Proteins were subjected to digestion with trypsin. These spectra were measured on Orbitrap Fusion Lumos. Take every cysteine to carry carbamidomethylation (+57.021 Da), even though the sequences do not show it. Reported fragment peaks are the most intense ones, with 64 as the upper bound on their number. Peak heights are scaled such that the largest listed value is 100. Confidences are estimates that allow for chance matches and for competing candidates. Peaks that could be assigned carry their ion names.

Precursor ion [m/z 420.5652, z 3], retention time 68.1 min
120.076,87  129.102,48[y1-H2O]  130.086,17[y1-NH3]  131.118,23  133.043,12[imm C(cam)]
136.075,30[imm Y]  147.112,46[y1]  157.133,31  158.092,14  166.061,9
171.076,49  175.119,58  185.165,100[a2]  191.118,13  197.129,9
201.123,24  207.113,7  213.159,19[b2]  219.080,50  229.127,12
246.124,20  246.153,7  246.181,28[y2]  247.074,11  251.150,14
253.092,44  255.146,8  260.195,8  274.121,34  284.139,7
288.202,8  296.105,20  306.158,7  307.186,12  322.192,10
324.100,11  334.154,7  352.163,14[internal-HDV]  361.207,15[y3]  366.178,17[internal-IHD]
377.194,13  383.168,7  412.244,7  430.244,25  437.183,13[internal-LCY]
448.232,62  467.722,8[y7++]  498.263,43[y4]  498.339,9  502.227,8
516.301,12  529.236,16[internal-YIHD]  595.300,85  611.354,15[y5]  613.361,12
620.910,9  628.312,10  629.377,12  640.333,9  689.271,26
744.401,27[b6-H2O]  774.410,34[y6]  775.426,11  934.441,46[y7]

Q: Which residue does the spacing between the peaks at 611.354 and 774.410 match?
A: A difference of 163.056 is observed; it matches tyrosine (Y), residue mass 163.063.

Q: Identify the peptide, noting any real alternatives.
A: LVLCYIHDVK
ID confidence: 0.99
Lower-ranked matches: none

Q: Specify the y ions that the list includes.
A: y1, y2, y3, y4, y5, y6 and y7.

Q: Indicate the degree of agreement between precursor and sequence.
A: The theoretical value, m/z 420.5654, yields a relative error of -0.5 ppm.